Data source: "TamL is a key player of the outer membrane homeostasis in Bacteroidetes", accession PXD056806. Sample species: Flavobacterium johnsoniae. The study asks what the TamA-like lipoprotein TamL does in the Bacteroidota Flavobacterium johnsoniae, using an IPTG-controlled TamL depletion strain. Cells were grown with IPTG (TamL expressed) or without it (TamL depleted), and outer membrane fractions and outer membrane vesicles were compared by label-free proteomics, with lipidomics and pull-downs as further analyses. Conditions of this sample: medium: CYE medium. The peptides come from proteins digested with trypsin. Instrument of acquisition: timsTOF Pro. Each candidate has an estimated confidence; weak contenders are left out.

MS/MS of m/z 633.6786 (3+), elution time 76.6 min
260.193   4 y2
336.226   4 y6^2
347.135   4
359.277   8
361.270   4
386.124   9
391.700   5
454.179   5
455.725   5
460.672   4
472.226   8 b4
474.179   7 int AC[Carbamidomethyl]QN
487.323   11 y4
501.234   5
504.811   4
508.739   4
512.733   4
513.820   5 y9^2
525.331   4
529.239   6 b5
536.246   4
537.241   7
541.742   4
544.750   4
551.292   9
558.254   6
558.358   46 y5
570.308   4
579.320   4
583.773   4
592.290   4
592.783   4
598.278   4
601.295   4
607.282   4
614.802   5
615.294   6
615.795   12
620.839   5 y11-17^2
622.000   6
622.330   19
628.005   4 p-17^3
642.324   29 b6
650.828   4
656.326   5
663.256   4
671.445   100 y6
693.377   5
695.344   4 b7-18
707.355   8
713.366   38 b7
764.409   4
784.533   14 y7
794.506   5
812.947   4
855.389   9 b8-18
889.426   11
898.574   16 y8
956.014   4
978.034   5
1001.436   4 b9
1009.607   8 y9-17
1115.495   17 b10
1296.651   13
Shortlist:
  TPLC[Carbamidomethyl]GIAC[Carbamidomethyl]QNIIAQVIK | very high, 99%
Mods: carbamidomethylation on C4 and carbamidomethylation on C8 | Molecular formula: C82H143N23O24S2 | Calculated mass: 1898.0118 Da | Precursor error: +1.2 ppm | Explained intensity: 58% | Backbone bonds with an ion: 11 of 16 | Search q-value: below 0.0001